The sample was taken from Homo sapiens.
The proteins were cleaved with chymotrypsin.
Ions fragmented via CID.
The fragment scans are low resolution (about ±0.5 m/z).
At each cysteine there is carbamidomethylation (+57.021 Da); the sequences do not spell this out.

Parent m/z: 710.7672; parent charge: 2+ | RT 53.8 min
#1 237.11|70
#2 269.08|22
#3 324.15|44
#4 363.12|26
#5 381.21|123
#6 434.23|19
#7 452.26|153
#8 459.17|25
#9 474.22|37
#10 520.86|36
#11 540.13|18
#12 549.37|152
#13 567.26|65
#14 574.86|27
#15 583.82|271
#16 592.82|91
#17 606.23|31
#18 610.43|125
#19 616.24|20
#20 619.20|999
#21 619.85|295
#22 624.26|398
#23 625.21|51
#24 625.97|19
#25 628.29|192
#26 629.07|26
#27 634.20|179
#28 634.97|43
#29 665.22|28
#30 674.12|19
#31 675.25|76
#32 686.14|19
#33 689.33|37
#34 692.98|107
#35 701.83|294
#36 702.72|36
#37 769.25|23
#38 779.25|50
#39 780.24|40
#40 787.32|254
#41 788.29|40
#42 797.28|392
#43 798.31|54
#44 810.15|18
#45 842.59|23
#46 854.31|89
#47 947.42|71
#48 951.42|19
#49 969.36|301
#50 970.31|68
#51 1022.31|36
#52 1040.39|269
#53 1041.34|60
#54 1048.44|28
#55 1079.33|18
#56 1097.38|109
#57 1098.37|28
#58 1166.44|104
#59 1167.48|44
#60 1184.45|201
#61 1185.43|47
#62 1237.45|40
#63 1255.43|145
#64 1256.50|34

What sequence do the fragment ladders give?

A neutral mass of 1419.520 Da follows from the precursor at m/z 710.7672 with charge 2+.

y series, read from the C-terminus, beginning at water plus a proton (19.018):
y2 237.11: +218.09 = a gap (could be A + F, or A + M(+15.99), or M + S, in either order)
y3 324.15: +87.04 = S
y4 381.21: +57.06 = G
y5 452.26: +71.05 = A
y6 567.26: +115.00 = D
y7 624.26: +57.00 = G
y8 787.32: +163.06 = Y
y9 947.42: +160.10 = C(+57.02)
y10 1048.44: +101.02 = T
What is left from the last y ion to MH+: 372.09 = possibly W + W

From a start of one proton (1.007), the b ions read from the N-terminal end:
b 474.22: +473.21 = a gap that this step does not resolve
b 634.20: +159.98 = C(+57.02)
b 797.28: +163.08 = Y
b 854.31: +57.03 = G
b 969.36: +115.05 = D
b 1040.39: +71.03 = A
b 1097.38: +56.99 = G
b 1184.45: +87.07 = S
b 1255.43: +70.98 = A
Gap between the last b ion and the whole peptide (MH+, less water): 147.09 = F

Together the steps give <gap 372.09>TCYGDAGSAF, with each open stretch written as its mass.

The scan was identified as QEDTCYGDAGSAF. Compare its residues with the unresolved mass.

The gap of 372.09 is QED, calculated 372.128.
Calculated mass 1419.525 Da; observed 1419.520 Da.

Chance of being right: 0.99
Fragment annotation: y7 (624.26); b6 (797.28); b8 (969.36); precursor-H2O 2+ (701.83); b9 (1040.39); y8 (787.32); b11 (1184.45); b5 (634.20); y5 (452.26); b12 (1255.43); y4 (381.21); b10 (1097.38); b11-H2O (1166.44); b7 (854.31); y9 (947.42); y2 (237.11); b8 M+1 (970.31); y6 (567.26); b9 M+1 (1041.34); b6 M+1 (798.31); y7 M+1 (625.21); b6-H2O (779.25); b11 M+1 (1185.43); y3 (324.15); y8 M+1 (788.29); b12-H2O (1237.45); b4 (474.22); b9-H2O (1022.31); b12 M+1 (1256.50); b10 M+1 (1098.37); y10 (1048.44); y4-H2O (363.12); b5-H2O (616.24); y5-H2O (434.23); b8-H2O (951.42); b10-H2O (1079.33)